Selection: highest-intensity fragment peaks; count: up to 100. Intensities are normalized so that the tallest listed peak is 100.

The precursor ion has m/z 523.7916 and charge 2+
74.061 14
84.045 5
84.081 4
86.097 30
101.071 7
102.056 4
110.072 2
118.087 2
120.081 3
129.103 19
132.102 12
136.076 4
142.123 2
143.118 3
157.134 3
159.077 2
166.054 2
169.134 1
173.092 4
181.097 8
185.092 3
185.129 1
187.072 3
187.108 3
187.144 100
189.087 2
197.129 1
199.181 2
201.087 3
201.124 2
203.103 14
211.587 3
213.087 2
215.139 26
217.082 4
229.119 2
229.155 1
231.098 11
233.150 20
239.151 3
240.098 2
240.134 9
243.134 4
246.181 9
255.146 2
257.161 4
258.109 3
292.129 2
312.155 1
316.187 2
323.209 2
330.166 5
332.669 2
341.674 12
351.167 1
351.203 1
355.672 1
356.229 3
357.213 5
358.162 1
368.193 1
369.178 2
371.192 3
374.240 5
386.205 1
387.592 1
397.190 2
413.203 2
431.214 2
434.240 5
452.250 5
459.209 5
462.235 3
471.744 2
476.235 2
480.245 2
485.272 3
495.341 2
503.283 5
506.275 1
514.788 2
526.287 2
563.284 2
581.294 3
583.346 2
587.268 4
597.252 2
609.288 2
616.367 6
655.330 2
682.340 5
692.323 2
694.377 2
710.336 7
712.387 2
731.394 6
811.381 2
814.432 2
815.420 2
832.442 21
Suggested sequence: TLTDIEQKV (confident)
Mods: none
Chemical formula: C45H79N11O17
Monoisotopic mass: 1045.5655 Da
Share of listed intensity explained: 58%
Bonds covered: 7 of 8
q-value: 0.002
From protein: E3 ubiquitin-protein ligase TRIM62 (TRIM62, Q9BVG3)
Position in protein: 207-215
Neutral mass: 1045.569 Da
Fragment ions: [(74.061, "a1"), (84.045, "E-H2O immonium"), (84.081, "K-NH3 immonium"), (86.097, "L/I immonium"), (101.071, "Q immonium"), (102.056, "E immonium"), (118.087, "y1"), (187.144, "a2"), (189.087, "internal-TD-CO"), (197.129, "b2-H2O"), (201.124, "internal-DI-CO"), (215.139, "b2"), (217.082, "internal-TD"), (229.119, "internal-DI"), (229.155, "y2-NH3"), (240.098, "internal-EQ-H2O"), (243.134, "internal-IE"), (246.181, "y2"), (257.161, "internal-QK"), (258.109, "internal-EQ"), (312.155, "internal-LTD-H2O"), (316.187, "b3"), (330.166, "internal-LTD"), (356.229, "y3-H2O"), (357.213, "y3-NH3"), (358.162, "internal-DIE"), (368.193, "internal-EQK-H2O"), (371.192, "internal-IEQ"), (374.240, "y3"), (386.205, "internal-EQK"), (413.203, "b4-H2O"), (431.214, "b4"), (459.209, "internal-TDIE"), (485.272, "y4-H2O"), (503.283, "y4"), (514.788, "precursor-H2O++"), (526.287, "b5-H2O"), (616.367, "y5"), (655.330, "b6-H2O"), (731.394, "y6"), (814.432, "y7-H2O"), (815.420, "y7-NH3"), (832.442, "y7")]

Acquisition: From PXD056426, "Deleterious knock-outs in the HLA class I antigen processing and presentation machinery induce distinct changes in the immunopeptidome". Organism of origin: Homo sapiens. Conditions of this sample: strain: HAP1; material: cultured cells; extract: HLA class I immunopeptides (W6/32 immunoprecipitation). Data were acquired on peptides that had not been treated with a protease. Mass spectrometer Q Exactive HF, fragmentation HCD.